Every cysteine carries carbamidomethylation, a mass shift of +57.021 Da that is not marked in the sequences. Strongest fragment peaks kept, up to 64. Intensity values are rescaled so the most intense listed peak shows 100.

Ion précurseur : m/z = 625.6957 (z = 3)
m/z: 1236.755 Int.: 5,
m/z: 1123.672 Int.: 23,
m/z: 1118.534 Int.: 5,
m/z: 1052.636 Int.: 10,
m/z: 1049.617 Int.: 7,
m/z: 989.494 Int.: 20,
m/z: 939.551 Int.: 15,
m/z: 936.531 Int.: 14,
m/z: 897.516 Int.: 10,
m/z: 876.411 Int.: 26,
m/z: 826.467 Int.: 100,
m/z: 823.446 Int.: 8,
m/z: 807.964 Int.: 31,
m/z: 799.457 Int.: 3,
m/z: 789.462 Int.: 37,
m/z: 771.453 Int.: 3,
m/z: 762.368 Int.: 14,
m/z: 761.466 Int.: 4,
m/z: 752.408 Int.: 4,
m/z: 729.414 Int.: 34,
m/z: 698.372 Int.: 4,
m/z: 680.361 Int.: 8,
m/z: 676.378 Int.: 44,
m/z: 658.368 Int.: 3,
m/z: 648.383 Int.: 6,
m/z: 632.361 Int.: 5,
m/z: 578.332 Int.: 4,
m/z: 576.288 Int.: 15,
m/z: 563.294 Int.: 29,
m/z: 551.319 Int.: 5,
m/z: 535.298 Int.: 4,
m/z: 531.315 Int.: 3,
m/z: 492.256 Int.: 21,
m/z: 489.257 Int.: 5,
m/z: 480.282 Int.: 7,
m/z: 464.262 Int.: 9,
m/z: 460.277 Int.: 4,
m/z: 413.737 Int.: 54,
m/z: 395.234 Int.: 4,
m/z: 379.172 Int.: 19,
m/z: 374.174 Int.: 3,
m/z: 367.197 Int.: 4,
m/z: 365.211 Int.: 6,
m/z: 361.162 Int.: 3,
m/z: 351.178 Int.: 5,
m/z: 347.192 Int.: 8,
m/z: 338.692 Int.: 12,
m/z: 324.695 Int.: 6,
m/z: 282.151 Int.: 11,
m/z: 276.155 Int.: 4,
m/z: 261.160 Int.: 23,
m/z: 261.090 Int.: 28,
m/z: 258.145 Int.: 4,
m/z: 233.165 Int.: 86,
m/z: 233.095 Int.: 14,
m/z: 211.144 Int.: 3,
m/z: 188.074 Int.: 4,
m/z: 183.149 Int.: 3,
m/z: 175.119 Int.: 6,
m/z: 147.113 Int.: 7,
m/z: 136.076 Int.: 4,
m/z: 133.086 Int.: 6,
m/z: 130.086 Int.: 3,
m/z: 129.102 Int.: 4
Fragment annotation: 826.467 = y8, 233.165 = a2, 413.737 = y8^2, 729.414 = y7, 807.964 = y16^2, 563.294 = int PGSHIA, 261.160 = b2, 1123.672 = y11, 492.256 = int PGSHI, 379.172 = int PGSH, 939.551 = y9, 936.531 = b9, 1052.636 = y10, 823.446 = b8, 347.192 = y3, 480.282 = int PPTAI, 1049.617 = b10, 147.113 = y1, 365.211 = y7^2, 551.319 = int PPTAIA, 1236.755 = y12, 632.361 = y6, 460.277 = y4, 276.155 = y2, 367.197 = int PPTA, 129.102 = y1-H2O, 752.408 = b7, 258.145 = y2-H2O, 183.149 = int LP-CO, 211.144 = int LP, 799.457 = y16-NH3^2, 130.086 = y1-NH3, 531.315 = y5
Top hit: FLPGSHIAILPPTAIAEK
Est. probability: 0.99
Runners-up: nothing close
Formula: C89H143N21O23
Share of listed intensity explained: 63%
Taxon: Synechocystis sp.
Order taken from the database: F1-L2, P3-H6

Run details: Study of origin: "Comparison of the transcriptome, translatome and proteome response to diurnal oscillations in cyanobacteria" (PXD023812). The sample under study is from Synechocystis sp. PCC 6803 substr. GT-I. Recorded for this sample: strain: PCC 6803 substrain GT-I; material: cells; medium: BG-11; setting: turbidostat photobioreactor, artificial day-night light regime, 7% CO2. Proteolytic enzyme: trypsin. These are HCD spectra acquired on Q Exactive HF.